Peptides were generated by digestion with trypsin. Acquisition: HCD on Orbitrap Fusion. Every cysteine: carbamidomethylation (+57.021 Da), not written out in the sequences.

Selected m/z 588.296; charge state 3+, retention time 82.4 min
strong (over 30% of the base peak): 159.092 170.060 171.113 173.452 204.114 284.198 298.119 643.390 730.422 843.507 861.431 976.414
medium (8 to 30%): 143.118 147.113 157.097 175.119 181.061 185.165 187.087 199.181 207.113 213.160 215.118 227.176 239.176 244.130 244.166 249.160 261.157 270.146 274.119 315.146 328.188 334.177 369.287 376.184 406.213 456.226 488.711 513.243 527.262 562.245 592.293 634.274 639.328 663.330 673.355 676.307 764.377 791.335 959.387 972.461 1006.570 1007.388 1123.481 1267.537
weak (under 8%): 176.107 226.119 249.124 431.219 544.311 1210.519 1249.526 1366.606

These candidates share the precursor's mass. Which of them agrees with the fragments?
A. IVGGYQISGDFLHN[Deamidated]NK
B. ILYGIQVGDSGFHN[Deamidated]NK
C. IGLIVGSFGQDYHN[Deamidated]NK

The answer is C, IGLIVGSFGQDYHN[Deamidated]NK.

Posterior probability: 95%
Annotated peaks: 284.198 is b3 | 171.113 is b2 | 976.414 is y8 | 1267.537 is y11 | 513.243 is y4 | 261.157 is y2 | 676.307 is y5 | 143.118 is a2 | 791.335 is y6 | 147.113 is y1 | 376.184 is y3 | 244.130 is y2-NH3 | 1123.481 is y9 | 959.387 is y8-NH3 | 562.245 is y9^2 | 634.274 is y11^2 | 488.711 is y8^2 | 1210.519 is y10 | 1249.526 is y11-H2O | 1366.606 is y12